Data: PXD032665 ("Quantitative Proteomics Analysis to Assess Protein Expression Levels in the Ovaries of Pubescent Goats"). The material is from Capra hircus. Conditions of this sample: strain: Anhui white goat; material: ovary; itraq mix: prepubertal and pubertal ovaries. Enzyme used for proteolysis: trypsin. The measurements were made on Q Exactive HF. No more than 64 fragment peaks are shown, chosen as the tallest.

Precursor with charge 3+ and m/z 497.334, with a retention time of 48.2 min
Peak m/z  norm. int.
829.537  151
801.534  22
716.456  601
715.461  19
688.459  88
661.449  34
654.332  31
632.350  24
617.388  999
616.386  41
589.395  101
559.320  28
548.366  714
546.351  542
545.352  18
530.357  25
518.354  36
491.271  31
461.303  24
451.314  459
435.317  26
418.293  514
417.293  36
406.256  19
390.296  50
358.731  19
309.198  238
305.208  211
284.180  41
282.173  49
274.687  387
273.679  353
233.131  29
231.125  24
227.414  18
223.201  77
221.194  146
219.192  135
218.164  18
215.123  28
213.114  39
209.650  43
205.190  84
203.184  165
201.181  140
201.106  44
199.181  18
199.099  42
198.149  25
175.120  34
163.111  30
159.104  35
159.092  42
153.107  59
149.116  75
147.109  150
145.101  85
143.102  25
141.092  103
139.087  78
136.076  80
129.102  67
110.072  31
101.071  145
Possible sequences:
#1 (+304.21)-LQALVLPK(+304.21) (60%)
#2 (+304.21)-LQAVLLPK(+304.21) (40%)
The peaks leave doubt about the order of one residue pair.
Neutral mass: 1488.980 Da
Ions assigned under the best match: 451.314 y1, 548.366 y2, 274.687 y2^2+, 661.449 y3, 418.293 b1, 546.351 b2, 617.388 b3, 829.537 b5, 530.357 y2-H2O, 390.296 a1, 518.354 a2, 589.395 a3, 101.071 imm(Q), 305.208 tag ion